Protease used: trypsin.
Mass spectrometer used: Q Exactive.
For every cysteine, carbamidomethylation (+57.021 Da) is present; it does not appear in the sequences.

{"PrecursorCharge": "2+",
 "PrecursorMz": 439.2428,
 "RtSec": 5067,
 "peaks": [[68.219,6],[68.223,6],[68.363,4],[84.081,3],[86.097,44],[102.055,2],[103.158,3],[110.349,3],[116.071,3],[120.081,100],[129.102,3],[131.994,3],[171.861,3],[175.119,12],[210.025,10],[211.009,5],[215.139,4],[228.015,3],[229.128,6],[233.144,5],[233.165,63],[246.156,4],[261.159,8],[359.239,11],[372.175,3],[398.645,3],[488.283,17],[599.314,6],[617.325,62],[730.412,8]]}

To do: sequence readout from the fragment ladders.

Charge 2+ and m/z 439.2428 put the neutral mass of the precursor at 876.471 Da.

y-ion ladder, read starting at the C-terminus, from H2O plus a proton (19.018):
y1 175.119: +156.101 = R
y2 246.156: +71.037 = A
y3 359.239: +113.083 = L/I
y4 488.283: +129.044 = E
y5 617.325: +129.042 = E
y6 730.412: +113.087 = L/I
Last y ion to MH+: 147.07 = F

The spectrum is assigned to FLEELAR, calculated mass 876.471 Da. The masses do not tell L from I, so that choice is not read from the ladders.

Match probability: 99%
Peak annotations:
- 86.10: L/I immonium
- 102.06: E immonium
- 120.08: F immonium
- 175.12: y1
- 229.13: y2-NH3
- 233.17: a2
- 246.16: y2
- 261.16: b2
- 359.24: y3
- 372.18: int LEE
- 488.28: y4
- 599.31: y5-H2O
- 617.33: y5
- 730.41: y6